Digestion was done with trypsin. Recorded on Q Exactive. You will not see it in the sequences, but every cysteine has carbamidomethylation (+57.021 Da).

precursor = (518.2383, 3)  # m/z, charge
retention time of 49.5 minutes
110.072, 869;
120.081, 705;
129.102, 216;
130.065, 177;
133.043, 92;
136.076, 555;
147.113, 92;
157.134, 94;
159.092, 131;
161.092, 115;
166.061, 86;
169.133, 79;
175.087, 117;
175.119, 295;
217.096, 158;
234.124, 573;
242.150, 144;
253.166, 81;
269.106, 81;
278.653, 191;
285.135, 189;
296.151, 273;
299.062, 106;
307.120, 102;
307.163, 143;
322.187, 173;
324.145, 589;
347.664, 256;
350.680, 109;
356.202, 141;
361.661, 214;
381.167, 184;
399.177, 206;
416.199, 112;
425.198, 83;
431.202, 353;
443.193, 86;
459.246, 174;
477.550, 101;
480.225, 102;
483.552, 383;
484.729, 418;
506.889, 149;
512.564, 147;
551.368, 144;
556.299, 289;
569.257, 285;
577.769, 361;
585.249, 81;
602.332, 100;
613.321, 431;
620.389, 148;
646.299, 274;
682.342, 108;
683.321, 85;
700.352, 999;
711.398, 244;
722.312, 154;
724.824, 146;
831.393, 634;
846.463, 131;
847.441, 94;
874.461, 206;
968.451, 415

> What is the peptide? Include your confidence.
NFHWHMSGPHFR
Match probability: 99%

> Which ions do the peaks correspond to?
110.072 (imm(H)), 120.081 (imm(F)), 159.092 (imm(W)), 175.119 (y1), 234.124 (a2), 269.106 (int(HM)), 278.653 (y4^2), 285.135 (int(FH)), 296.151 (int(HW-CO)), 307.163 (y5^2), 322.187 (y2), 324.145 (int(HW)), 350.680 (y6^2), 361.661 (b5^2), 381.167 (b3-H2O), 399.177 (b3), 416.199 (y7^2), 431.202 (y10^3), 459.246 (y3), 480.225 (y11^3), 484.729 (y8^2), 512.564 (prec-NH3^3), 556.299 (y4), 569.257 (y9-NH3^2), 577.769 (y9^2), 613.321 (y5), 646.299 (y10^2), 682.342 (y6-H2O), 683.321 (y6-NH3), 700.352 (y6), 722.312 (b5), 831.393 (y7), 968.451 (y8)